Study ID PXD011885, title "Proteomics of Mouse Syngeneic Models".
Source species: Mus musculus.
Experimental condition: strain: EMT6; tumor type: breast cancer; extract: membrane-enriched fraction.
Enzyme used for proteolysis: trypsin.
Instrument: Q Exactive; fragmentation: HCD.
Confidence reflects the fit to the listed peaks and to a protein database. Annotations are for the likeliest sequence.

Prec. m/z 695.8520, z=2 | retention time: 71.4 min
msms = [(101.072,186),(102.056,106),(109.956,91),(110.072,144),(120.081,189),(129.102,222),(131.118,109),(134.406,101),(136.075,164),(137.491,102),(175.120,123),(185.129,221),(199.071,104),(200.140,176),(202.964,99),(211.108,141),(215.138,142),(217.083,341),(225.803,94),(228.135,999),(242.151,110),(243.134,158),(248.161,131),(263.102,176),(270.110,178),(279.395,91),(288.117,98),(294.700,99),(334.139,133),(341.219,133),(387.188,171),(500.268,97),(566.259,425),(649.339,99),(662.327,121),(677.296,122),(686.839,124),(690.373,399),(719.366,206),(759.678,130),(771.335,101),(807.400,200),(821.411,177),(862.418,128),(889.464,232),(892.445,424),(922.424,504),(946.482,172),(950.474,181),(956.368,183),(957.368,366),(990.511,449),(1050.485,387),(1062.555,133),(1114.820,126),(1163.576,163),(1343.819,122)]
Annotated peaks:
248.161,y2
566.259,y5
807.400,y7
922.424,y8
1050.485,y9
1163.576,y10
228.135,b2
341.219,b3
129.102,y1-H2O
677.296,y6-NH3
211.108,b2-NH3
200.140,a2
686.839,p-H2O^2+
101.072,Imm-Q
First choice: INLQDLQGTC[Carbamidomethyl]TK
How sure: secure
Calculated mass: 1389.6922 Da
Intensity explained: 35%
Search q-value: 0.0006
Protein: 3-hydroxy-3-methylglutaryl-coenzyme A reductase (Hmgcr, Q01237)
Location: 873-884
Protein's organism: Mus musculus
Precursor neutral mass: 1389.689 Da
Stretches of unproven order: I1-N2, L6-Q7, G8-C10, T11-K12
Probable co-eluting peptide: SEIGIAMGSGTAVAK [z=2] - b2 217.083, b4 387.188, b5 500.268, y8 690.373, y12 1062.555